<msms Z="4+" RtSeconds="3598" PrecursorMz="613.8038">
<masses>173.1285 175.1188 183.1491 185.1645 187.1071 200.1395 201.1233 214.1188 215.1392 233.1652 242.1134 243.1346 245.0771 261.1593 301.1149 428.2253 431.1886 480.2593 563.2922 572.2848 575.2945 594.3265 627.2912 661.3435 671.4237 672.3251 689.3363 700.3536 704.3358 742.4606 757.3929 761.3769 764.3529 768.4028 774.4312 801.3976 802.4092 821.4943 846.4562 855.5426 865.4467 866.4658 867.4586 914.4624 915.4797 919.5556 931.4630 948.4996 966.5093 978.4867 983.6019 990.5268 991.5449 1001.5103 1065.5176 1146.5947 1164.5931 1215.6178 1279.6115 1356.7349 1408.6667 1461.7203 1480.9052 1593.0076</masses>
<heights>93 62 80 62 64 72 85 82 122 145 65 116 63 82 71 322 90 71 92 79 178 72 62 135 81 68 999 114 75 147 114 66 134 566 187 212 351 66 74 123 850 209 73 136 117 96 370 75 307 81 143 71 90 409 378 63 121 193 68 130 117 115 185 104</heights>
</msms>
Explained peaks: 175.1188: y1 +R; 480.2593: y4 +TFG; 627.2912: y5 +M(ox); 764.3529: y6 +H; 978.4867: y8 +IT; 1065.5176: y9 +S; 1164.5931: y10 +V; 1279.6115: y11 +D; 1408.6667: y12 +E; 761.3769: y13(2+) +L; 428.2253: b4; 575.2945: b5 +F; 689.3363: b6 +N; 931.4630: b8 +IE; 563.2922: y5-CH4SO; 700.3536: y6-CH4SO; 801.3976: y7-CH4SO; 1215.6178: y11-CH4SO; 661.3435: a6
Best hit: RAAEFNIELEDVSITHM(ox)TFGR (99%)
Formula: C106H166N30O35S
Calculated mass: 2451.1853 Da
Precursor error: +0.3 ppm
Bonds covered: 13 of 20
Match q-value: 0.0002
Neutral mass: 2451.186 Da
Order taken from the database: R1-E4, I7-E8, I14-T15, T18-G20

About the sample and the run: The sample analysed here came from Candida albicans. Sample details: strain: T0; genotype: wild type; material: cells; medium: YPD; time: exponential phase (OD 1.0-1.5). Enzyme used for proteolysis: trypsin. Measurements were performed with Q Exactive as the instrument.